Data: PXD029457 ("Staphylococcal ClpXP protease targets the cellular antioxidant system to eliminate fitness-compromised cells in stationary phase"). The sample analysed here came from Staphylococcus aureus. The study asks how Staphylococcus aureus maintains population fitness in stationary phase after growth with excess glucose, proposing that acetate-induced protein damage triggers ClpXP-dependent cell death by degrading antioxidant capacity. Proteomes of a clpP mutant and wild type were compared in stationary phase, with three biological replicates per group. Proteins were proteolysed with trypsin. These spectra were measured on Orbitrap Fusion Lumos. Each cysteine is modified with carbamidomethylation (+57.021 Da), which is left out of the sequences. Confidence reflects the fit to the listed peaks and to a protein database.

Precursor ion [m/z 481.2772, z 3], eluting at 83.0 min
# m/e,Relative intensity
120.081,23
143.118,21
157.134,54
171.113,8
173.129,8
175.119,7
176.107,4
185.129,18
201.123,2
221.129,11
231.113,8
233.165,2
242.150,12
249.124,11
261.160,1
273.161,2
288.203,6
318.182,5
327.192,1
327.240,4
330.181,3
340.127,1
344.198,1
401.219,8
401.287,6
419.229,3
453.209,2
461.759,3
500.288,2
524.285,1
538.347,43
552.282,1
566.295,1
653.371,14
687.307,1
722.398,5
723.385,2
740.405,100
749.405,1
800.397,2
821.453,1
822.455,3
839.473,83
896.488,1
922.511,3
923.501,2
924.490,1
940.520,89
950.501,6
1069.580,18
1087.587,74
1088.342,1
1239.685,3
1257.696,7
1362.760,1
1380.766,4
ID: ALGIFTVSDHILR (99%)
Theoretical neutral mass: 1440.8089 Da | Precursor error: +0.6 ppm | Matched intensity: 92% | Residues the ladder does not order: A1-L2
Fragment annotation: 120.081 F immonium; 143.118 LG-CO internal; 157.134 a2; 171.113 LG internal; 173.129 TV-CO internal; 175.119 y1; 185.129 b2; 201.123 TV internal; 221.129 FT-CO internal; 231.113 FT-H2O internal; 242.150 b3; 249.124 FT internal; 261.160 y4-NH3^2+; 288.203 y2; 318.182 y5-H2O^2+; 327.192 y5^2+; 340.127 SDH internal; 401.287 y3; 419.229 GIFT internal; 453.209 SDHI internal; 461.759 y8-H2O^2+; 538.347 y4; 653.371 y5; 722.398 y6-H2O; 723.385 y6-NH3; 740.405 y6; 839.473 y7; 922.511 y8-H2O; 923.501 y8-NH3; 940.520 y8; 1069.580 y9-H2O; 1087.587 y9; 1239.685 y11-H2O; 1257.696 y11